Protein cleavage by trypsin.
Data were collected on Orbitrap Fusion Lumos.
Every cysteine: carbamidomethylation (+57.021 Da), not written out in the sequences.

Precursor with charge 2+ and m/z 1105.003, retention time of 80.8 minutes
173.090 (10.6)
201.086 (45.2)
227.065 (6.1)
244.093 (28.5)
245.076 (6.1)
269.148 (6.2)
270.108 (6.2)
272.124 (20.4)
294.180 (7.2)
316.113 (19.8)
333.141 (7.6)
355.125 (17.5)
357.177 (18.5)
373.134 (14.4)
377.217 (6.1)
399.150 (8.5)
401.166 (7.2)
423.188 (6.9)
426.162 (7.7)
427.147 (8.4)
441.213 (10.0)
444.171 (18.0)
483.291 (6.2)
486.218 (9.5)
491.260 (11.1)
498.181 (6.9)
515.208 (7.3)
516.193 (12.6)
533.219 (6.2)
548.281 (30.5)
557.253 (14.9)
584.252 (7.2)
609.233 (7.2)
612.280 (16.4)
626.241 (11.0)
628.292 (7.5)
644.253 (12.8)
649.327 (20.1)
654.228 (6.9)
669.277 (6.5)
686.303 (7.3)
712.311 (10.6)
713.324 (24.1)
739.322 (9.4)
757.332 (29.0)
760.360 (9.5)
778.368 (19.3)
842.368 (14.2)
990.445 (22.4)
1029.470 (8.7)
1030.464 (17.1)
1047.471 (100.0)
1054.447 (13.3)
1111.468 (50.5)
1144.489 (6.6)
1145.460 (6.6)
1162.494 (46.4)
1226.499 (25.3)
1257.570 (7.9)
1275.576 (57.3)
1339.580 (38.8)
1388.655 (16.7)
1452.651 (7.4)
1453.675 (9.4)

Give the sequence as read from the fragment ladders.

From precursor m/z 1105.003 and charge 2+, the neutral mass comes to 2207.991 Da.

Start at 19.018 (water plus a proton) and follow the y series from the C-terminus:
y2 294.180: +275.162 = a gap (could be F + K, in either order)
y3 441.213: +147.033 = M(+15.99)
y5 612.280: +171.067 = a gap (could be G + N, in either order)
y6 713.324: +101.044 = T
y7 842.368: +129.044 = E
y9 1054.447: +212.079 = a gap (could be D + P, in either order)
y10 1111.468: +57.021 = G
y11 1226.499: +115.031 = D
y12 1339.580: +113.081 = L/I
y13 1452.651: +113.071 = L/I
Step from the last y ion to MH+: 756.35 = a gap that this step does not resolve

b ladder (N-terminus first), start = proton (1.007):
b2 201.086: +200.079 = a gap (could be A + E, in either order)
b3 272.124: +71.038 = A
b4 401.166: +129.042 = E
b5 516.193: +115.027 = D
b6 644.253: +128.060 = Q
b7 757.332: +113.079 = L/I

Together the steps give [200.079 Da]AEDQLLLDG[212.079 Da]ET[171.067 Da]M(+15.99)[275.162 Da], with each open stretch written as its mass. Mass does not tell L from I, so L stands for either.

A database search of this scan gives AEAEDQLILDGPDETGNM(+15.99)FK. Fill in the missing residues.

Gap 200.079 -> AE (200.080)
Gap 212.079 -> PD (212.080)
Gap 171.067 -> GN (171.064)
Gap 275.162 -> FK (275.163)
The peptide's calculated mass is 2207.989 Da.

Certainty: 99%
Annotated peaks: 294.180 = y2, 441.213 = y3, 612.280 = y5, 713.324 = y6, 842.368 = y7, 1054.447 = y9, 1111.468 = y10, 1226.499 = y11, 1339.580 = y12, 1452.651 = y13, 201.086 = b2, 272.124 = b3, 401.166 = b4, 516.193 = b5, 644.253 = b6, 757.332 = b7, 377.217 = y3-64, 491.260 = y4-64, 548.281 = y5-64, 649.327 = y6-64, 778.368 = y7-64, 990.445 = y9-64, 1047.471 = y10-64, 1162.494 = y11-64, 1275.576 = y12-64, 498.181 = b5-18, 626.241 = b6-18, 739.322 = b7-18, 173.090 = a2, 270.108 = internal DGP, 316.113 = internal AED, 355.125 = internal EDQ-18, 357.177 = internal DQL, 373.134 = internal EDQ, 399.150 = internal GPDE, 444.171 = internal AEDQ, 486.218 = internal EDQL